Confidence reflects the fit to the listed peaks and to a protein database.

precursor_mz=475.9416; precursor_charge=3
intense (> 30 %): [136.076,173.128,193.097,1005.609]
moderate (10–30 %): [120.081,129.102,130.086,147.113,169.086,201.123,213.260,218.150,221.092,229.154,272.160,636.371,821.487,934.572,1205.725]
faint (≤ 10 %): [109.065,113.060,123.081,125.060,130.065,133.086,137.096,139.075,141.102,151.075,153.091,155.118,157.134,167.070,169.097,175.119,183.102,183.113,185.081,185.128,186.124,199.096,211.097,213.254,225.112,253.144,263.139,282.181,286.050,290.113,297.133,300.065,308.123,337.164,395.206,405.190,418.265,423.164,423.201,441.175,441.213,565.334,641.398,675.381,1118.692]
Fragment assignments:
147.113  y1+ +K
218.150  y2+ +A
418.265  y4+ +SL
565.334  y5+ +F
636.371  y6+ +A
821.487  y7+ +K(cam)
934.572  y8+ +L
1005.609  y9+ +A
1118.692  y10+ +I
1205.725  y11+ +S
221.092  b2+ +GY
308.123  b3+ +S
129.102  y1-H2O+
130.086  y1-NH3+
201.123  y2-NH3+
290.113  b3-H2O+
193.097  a2+
157.134  int. IA-CO
185.128  int. IA
272.160  int. SIA
120.081  immonium F
136.076  immonium Y
Possible peptides:
* GYSIALK(cam)AFSLAK - 90%
Modified residues: carbamidomethylation on K7
Calculated monoisotopic mass: 1424.8028 Da
Explained intensity: 64%
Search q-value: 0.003
From protein: Large ribosomal subunit protein bL32c (rpl32, Q3C1N8)
Position in protein: 24-36
Precursor neutral mass: 1424.803 Da
Residues whose order the peaks leave open: G1-Y2, S10-L11

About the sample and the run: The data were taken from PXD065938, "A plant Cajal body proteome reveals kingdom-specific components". The sample was sourced from Nicotiana benthamiana. The sample: material: leaf; extract: streptavidin-enriched biotinylated proteins; treatment: biotin labelling; method: Q Exactive HF, top7; pooled peak list. Digestion of the proteins employed trypsin. The software merged each recognised isotope cluster into one peak at charge 1.